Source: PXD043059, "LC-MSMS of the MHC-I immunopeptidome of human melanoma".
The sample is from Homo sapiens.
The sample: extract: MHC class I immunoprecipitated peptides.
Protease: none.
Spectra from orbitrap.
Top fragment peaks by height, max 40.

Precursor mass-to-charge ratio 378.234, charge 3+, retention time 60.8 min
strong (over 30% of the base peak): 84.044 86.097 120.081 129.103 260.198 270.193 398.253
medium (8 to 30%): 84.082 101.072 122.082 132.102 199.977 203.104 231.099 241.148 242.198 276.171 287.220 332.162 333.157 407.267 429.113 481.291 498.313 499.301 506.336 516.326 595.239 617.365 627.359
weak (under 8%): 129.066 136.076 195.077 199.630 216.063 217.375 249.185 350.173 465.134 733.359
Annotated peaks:
  132.102 y1+ +L
  260.198 y2+ +K
  407.267 y3+ +F
  506.336 y4+ +V
  270.193 b2+ +RL
  398.253 b3+ +Q
  199.630 b3++
  499.301 b4+ +T
  627.359 b5+ +Q
  617.365 y5-NH3+
  481.291 b4-H2O+
  241.148 b4-H2O++
  242.198 a2+
  276.171 int FK
  84.044 Imm-Q-NH3
  84.082 Imm-K-NH3
  86.097 Imm-L/I
  101.072 Imm-Q
  120.081 Imm-F
Peptide: RLQTQVFKL
How sure: 0.99
Modified residues: none
Chemical formula: C52H89N15O13
Theoretical neutral mass: 1131.6764 Da
Explained intensity: 62%
Protein: Small ribosomal subunit protein uS4 (RPS9, P46781)
Taxon: Homo sapiens
Observed mass: 1131.680 Da
Order taken from the database: R1-L2